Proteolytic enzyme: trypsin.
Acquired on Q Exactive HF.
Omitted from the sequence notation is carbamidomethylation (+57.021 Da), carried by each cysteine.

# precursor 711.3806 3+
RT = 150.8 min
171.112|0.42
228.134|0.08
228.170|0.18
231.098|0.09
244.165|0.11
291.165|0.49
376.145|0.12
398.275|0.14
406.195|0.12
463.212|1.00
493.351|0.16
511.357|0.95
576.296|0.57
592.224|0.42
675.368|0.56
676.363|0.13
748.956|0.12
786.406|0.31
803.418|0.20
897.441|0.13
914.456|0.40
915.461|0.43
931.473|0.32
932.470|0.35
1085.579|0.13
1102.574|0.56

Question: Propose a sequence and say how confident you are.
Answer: AVVKIPYDTDVQQVLGDGSK, probability 99%

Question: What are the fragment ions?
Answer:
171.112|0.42 b2
228.134|0.08 VQ internal
228.170|0.18 VK internal
231.098|0.09 ?
244.165|0.11 ?
291.165|0.49 y3
376.145|0.12 ?
398.275|0.14 b4
406.195|0.12 y4
463.212|1.00 y5
493.351|0.16 b5-H2O
511.357|0.95 b5
576.296|0.57 y6
592.224|0.42 PYDTD internal
675.368|0.56 y7
676.363|0.13 ?
748.956|0.12 ?
786.406|0.31 ?
803.418|0.20 y8
897.441|0.13 ?
914.456|0.40 y9-NH3
915.461|0.43 y9-NH3 iso1
931.473|0.32 y9
932.470|0.35 y9 iso1
1085.579|0.13 ?
1102.574|0.56 b10